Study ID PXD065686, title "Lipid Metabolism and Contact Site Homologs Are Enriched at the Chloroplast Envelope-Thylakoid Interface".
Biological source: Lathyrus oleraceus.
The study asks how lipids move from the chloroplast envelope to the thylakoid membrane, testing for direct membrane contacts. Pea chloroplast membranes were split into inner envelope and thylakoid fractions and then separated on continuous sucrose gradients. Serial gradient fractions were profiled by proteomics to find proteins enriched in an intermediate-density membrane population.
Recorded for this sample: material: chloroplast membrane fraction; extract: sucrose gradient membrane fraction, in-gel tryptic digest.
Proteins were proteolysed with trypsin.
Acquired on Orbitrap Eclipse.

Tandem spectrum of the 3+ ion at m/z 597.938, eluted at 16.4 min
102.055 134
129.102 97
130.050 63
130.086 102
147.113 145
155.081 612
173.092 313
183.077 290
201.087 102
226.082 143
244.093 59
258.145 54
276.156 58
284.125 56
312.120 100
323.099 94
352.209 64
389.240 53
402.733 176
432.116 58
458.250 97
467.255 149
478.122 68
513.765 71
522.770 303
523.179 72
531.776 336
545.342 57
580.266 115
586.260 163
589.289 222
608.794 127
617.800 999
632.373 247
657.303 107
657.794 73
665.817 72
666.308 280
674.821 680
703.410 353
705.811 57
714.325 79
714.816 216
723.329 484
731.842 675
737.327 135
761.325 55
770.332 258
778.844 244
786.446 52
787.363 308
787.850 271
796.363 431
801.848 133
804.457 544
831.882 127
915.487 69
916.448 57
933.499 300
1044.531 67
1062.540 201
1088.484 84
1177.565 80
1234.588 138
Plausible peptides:
1. EAENNGDEETASRLEK: confident
PTMs: none
Formula: C70H114N22O33
Calculated monoisotopic mass: 1790.7919 Da
Bond coverage: 15 of 15
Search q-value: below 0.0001
Precursor neutral mass: 1790.792 Da
Order not fixed by the main ion series: none
Fragment assignments: y1 = 147.113; y2 = 276.156; y3 = 389.240; y4 = 545.342; y5 = 632.373; y6 = 703.410; y6++ = 352.209; y7 = 804.457; y7++ = 402.733; y8 = 933.499; y8++ = 467.255; y9 = 1062.540; y9++ = 531.776; y10 = 1177.565; y10++ = 589.289; y11 = 1234.588; y11++ = 617.800; y12++ = 674.821; y13++ = 731.842; y14++ = 796.363; y15++ = 831.882; b2 = 201.087; y1-H2O = 129.102; y1-NH3 = 130.086; y2-H2O = 258.145; y7-H2O = 786.446; y8-H2O = 915.487; y8-H2O++ = 458.250; y9-H2O = 1044.531; y9-H2O++ = 522.770; y11-H2O++ = 608.794; y12-H2O++ = 665.817; y12-NH3++ = 666.308; y13-NH3++ = 723.329; y14-H2O++ = 787.363; y14-NH3++ = 787.850; b2-H2O = 183.077; b3-H2O = 312.120; a1 = 102.055; a2 = 173.092; int EN-H2O = 226.082; int EN = 244.093